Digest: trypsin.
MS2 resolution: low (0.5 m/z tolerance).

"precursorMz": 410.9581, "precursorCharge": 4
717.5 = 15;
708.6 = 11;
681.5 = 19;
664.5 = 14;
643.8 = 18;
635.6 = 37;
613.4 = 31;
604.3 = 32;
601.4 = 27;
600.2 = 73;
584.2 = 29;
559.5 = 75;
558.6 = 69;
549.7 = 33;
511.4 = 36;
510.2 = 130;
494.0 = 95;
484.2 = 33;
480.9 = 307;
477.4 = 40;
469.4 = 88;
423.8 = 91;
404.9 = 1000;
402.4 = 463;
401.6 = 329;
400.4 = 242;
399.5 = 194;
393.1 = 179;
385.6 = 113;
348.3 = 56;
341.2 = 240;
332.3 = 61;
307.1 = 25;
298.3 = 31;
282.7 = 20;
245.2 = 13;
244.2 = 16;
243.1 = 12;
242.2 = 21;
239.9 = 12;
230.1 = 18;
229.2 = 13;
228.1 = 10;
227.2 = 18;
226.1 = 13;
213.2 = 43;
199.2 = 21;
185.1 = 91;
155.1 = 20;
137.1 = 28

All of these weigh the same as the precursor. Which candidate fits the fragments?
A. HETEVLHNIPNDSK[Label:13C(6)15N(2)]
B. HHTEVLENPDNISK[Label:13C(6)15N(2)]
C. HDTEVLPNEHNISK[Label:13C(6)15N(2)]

Choice B, HHTEVLENPDNISK[Label:13C(6)15N(2)]. Series b and y, matched ions: 8 for A, 13 for B and 5 for C.

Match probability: 99%
Peak annotations: 137.1 -> y1-H2O, 155.1 -> y1, 242.2 -> y2, 341.2 -> y6²⁺, 348.3 -> a3, 423.8 -> b7²⁺, 469.4 -> y4, 480.9 -> b8²⁺, 510.2 -> y9-H2O²⁺, 584.2 -> y5, 604.3 -> b5